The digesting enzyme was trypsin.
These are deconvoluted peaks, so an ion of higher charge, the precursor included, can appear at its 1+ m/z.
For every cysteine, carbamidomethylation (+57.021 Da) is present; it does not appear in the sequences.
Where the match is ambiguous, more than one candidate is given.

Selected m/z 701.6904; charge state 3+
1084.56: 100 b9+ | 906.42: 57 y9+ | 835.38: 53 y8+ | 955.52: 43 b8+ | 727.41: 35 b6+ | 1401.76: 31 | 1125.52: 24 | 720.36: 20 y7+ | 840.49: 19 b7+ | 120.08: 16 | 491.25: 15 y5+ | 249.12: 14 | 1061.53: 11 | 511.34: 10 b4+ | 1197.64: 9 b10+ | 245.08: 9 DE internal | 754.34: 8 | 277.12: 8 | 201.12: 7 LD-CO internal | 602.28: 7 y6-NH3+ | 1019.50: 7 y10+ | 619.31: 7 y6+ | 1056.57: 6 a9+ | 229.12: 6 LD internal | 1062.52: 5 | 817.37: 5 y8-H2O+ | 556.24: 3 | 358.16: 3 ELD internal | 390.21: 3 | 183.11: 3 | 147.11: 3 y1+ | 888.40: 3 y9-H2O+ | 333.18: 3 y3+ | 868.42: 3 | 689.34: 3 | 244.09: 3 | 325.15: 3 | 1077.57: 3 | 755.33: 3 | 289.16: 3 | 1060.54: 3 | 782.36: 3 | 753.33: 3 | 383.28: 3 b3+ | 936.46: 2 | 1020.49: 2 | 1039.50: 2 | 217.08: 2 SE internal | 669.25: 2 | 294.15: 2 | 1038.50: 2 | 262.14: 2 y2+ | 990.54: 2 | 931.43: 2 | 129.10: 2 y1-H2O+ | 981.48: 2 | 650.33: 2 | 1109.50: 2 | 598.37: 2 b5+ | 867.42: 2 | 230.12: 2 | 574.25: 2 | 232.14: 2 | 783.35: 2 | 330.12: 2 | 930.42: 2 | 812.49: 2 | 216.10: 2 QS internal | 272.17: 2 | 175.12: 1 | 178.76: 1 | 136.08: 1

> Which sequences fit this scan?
{"RLLQSELDELAN(deam)TQGTADK": "very high, 99%"}

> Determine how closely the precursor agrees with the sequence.
Calculation gives m/z 701.6903, hence an error of +0.1 ppm.

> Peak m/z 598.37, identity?
m/z 598.37 = b5+; the first 5 residues (RLLQS), charge 1+.

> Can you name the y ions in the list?
y1, y2, y3, y5, y6, y7, y8, y9 and y10.